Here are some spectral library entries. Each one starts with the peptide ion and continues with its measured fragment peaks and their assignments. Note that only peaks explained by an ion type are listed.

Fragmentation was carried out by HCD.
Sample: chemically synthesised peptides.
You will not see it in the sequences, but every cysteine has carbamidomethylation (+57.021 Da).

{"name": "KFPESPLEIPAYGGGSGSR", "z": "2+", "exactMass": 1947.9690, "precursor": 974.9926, "m_z": [908.421, 1360.685, 314.134, 1021.505, 340.187, 227.102, 1447.720, 427.218, 1150.550, 1673.815, 891.396, 199.107, 211.144, 653.312, 296.124, 577.268, 1263.635, 175.119, 183.149, 453.271, 740.332, 811.371, 890.415, 245.129, 1576.770, 298.176, 120.081, 276.171, 280.164, 524.275, 258.160, 461.206, 374.169, 723.307, 217.134, 560.238, 185.092, 520.247, 1132.534, 243.133, 332.160, 169.097, 389.181, 503.221, 158.092, 217.081, 248.175], "y": [999, 322, 305, 255, 252, 210, 132, 115, 113, 107, 106, 98, 96, 80, 77, 74, 70, 68, 67, 60, 60, 52, 46, 43, 40, 40, 40, 38, 37, 34, 31, 31, 30, 30, 28, 28, 28, 26, 25, 24, 23, 22, 22, 22, 18, 18, 17], "ion": ["y10", "y14", "internal PES", "y11", "internal PLE", "internal PE", "y15", "internal ESPL", "y12", "y17", "y10-NH3", "internal PE-CO", "internal PL", "internal PESPLE", "internal PES-H2O", "y7", "y13", "y1", "internal PL-CO", "internal PLEI", "y8", "y9", "y10-H2O", "internal FP", "y16", "internal SPL", "F immonium", "b2", "internal SPL-H2O", "internal PESPL", "b2-H2O", "internal FPES", "internal FPE", "y8-NH3", "internal FP-CO", "y7-NH3", "internal SP", "y6", "y12-H2O", "internal LE", "internal PAY", "internal PA", "y4-NH3", "y6-NH3", "y1-NH3", "internal ES", "a2"]}
Conf.: 0.99